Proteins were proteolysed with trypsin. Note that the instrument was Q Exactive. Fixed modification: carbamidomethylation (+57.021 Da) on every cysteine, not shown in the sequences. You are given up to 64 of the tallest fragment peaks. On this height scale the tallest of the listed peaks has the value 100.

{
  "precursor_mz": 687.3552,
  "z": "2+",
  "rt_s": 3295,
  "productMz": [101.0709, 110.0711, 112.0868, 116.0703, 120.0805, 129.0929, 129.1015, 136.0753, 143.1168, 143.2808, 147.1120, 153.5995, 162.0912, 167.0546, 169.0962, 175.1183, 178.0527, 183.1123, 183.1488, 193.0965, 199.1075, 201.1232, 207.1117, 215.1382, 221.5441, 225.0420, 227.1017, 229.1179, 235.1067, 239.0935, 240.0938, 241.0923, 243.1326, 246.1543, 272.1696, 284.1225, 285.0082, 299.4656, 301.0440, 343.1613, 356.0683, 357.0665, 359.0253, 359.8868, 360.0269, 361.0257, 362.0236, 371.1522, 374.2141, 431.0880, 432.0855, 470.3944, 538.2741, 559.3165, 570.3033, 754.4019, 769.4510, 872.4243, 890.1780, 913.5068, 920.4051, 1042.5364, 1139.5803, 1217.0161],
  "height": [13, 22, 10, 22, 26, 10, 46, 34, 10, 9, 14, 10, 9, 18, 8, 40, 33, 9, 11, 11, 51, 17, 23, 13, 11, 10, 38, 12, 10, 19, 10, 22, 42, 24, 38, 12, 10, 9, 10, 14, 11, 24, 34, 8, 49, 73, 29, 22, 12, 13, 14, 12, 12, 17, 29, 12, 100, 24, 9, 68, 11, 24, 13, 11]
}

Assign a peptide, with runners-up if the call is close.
{"FSPEGSPIALEAR": "99%"}

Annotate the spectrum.
immonium R-NH3 (112.0868) | immonium F (120.0805) | y1 (175.1183) | a2 (207.1117) | b2 (235.1067) | y2 (246.1543) | PEG internal (284.1225) | SPEG internal (371.1522) | y5 (559.3165) | y11++ (570.3033) | y7 (769.4510) | y9 (913.5068) | y10 (1042.5364)

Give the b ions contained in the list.
b2.

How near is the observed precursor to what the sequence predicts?
The theoretical m/z is 687.3566, which gives an error of -2.1 ppm.